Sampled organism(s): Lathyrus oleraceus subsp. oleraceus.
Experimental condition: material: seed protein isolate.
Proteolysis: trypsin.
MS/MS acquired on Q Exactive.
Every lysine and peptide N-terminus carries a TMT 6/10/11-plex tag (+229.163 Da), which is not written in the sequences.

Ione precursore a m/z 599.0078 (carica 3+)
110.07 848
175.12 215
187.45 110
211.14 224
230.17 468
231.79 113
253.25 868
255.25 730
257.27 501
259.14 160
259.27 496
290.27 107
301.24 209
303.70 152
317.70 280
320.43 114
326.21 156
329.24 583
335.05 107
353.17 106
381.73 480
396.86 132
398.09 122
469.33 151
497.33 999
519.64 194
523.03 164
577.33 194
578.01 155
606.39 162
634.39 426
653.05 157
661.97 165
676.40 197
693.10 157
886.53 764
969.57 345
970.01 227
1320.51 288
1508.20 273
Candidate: VPAHQM(+15.99)PIVSTLTR, 99%
Matched intensity: 55%
Bond coverage: 8 of 13
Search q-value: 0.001
Precursor neutral mass: 1794.002 Da
Ion assignments:
ion	m/z
imm. H	110.07
y1	175.12
internal PI	211.14
whole tag	230.17
y2-NH3	259.14
a1	301.24
b4²⁺	317.70
b1	329.24
b5²⁺	381.73
a3	469.33
b3	497.33
y5	577.33
a4	606.39
b4	634.39
y6	676.40
y8	886.53
y9-CH4SO	969.57